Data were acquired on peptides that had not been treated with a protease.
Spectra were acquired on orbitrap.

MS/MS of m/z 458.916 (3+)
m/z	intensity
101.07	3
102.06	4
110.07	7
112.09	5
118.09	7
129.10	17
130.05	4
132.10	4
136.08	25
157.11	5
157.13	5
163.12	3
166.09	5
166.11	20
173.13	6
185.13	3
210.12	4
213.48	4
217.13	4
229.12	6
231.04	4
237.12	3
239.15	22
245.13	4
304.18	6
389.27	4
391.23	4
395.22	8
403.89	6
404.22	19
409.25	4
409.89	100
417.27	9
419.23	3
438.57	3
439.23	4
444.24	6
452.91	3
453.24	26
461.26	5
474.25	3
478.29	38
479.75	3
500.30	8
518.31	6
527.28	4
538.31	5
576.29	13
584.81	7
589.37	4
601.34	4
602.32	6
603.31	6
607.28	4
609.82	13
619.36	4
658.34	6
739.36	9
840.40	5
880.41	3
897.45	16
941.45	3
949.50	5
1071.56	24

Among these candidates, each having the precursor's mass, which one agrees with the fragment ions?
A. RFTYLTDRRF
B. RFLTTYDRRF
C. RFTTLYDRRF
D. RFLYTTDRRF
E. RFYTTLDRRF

(B)
Counting the matched b and y ions gives 7 for A, 11 for B, 8 for C, 9 for D and 7 for E.

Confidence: 99%
What each peak is:
m/z 166.09: y1
m/z 478.29: y3
m/z 479.75: y7(2+)
m/z 1071.56: y8
m/z 609.82: y9(2+)
m/z 304.18: b2
m/z 417.27: b3
m/z 518.31: b4
m/z 619.36: b5
m/z 897.45: b7
m/z 527.28: b8(2+)
m/z 461.26: y3-NH3
m/z 576.29: y4-NH3
m/z 739.36: y5-NH3
m/z 840.40: y6-NH3
m/z 941.45: y7-NH3
m/z 500.30: b4-H2O
m/z 601.34: b5-H2O
m/z 389.27: a3
m/z 452.91: p-H2O(3+)
m/z 453.24: p-NH3(3+)
m/z 112.09: imm R-NH3
m/z 136.08: imm Y